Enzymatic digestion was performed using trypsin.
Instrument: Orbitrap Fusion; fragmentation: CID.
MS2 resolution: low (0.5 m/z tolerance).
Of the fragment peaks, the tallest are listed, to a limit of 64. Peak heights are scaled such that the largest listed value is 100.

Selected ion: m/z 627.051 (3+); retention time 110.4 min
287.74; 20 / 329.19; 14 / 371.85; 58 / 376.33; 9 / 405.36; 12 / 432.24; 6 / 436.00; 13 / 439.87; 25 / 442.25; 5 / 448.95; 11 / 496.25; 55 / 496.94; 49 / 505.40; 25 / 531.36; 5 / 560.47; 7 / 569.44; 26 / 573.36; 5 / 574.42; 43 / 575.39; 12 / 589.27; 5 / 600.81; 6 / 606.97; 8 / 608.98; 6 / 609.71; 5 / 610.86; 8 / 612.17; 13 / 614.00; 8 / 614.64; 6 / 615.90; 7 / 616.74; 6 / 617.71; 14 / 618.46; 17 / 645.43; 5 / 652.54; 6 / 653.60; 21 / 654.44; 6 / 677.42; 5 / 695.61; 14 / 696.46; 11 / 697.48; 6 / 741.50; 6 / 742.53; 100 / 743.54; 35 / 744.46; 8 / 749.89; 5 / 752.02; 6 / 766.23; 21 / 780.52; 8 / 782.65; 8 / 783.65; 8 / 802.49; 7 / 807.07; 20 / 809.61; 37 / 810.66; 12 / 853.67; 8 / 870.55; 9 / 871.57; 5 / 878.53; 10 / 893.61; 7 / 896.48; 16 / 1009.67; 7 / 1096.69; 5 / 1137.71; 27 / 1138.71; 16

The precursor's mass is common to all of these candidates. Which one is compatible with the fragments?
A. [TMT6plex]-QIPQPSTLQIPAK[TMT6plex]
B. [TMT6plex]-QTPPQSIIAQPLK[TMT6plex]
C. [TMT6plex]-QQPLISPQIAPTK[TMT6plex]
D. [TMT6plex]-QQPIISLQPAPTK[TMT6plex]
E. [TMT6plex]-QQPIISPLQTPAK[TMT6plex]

[TMT6plex]-QQPIISLQPAPTK[TMT6plex], option D. Matched b and y ion counts: 3 for A, 3 for B, 8 for C, 13 for D and 6 for E.

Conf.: very strong, 99%
Fragment matches: 287.74 is y3++, 371.85 is y5++, 376.33 is y1+, 405.36 is b5++, 436.00 is y6++, 439.87 is b6-H2O++, 448.95 is b6++, 496.25 is b7-H2O++, 505.40 is b7++, 560.47 is b8-H2O++, 569.44 is b8++, 574.42 is y3+, 575.39 is y3+ isotope, 608.98 is b9-H2O++, 645.43 is y4+, 653.60 is b10++, 742.53 is y5+, 743.54 is y5+ isotope, 809.61 is b5+, 810.66 is b5+ isotope, 870.55 is y6+, 871.57 is y6+ isotope, 878.53 is b6-H2O+, 896.48 is b6+, 1009.67 is b7+, 1137.71 is b8+, 1138.71 is b8+ isotope